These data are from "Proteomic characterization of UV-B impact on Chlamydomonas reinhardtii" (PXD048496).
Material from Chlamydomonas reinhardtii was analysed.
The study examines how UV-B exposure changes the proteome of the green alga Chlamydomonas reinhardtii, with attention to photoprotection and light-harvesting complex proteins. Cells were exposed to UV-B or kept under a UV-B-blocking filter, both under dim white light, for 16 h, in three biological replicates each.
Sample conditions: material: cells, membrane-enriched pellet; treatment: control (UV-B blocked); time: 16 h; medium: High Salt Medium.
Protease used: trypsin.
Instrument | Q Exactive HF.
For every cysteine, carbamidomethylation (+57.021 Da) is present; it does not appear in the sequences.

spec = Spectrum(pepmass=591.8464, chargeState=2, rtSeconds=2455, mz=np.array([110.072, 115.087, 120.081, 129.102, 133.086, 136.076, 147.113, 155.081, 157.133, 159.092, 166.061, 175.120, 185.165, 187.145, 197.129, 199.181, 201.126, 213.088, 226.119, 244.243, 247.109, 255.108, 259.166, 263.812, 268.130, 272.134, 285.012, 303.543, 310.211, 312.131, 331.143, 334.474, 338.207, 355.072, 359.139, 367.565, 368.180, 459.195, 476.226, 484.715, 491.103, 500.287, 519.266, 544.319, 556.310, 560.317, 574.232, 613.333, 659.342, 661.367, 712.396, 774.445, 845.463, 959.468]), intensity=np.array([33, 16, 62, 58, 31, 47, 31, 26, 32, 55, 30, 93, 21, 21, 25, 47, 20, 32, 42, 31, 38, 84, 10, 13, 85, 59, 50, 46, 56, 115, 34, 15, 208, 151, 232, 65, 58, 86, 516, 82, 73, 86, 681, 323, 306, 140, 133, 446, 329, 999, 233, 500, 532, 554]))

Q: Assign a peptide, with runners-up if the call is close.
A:
1) (pyro)-QLLALTQERK (98%)

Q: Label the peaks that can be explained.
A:
y1-H2O	129.102
y1	147.113
a2	197.129
a3	310.211
b3	338.207
y4	560.317
y5	661.367
y6	774.445

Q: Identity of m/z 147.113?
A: You are looking at y1 at m/z 147.113, which corresponds to the last residue (K), charge 1+.

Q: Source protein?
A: Aspartate aminotransferase (CHLRE_09g387726v5, A8J129), residues 224 to 233.

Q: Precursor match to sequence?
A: The calculated m/z equals 591.8457; accordingly, the error equals +1.2 ppm.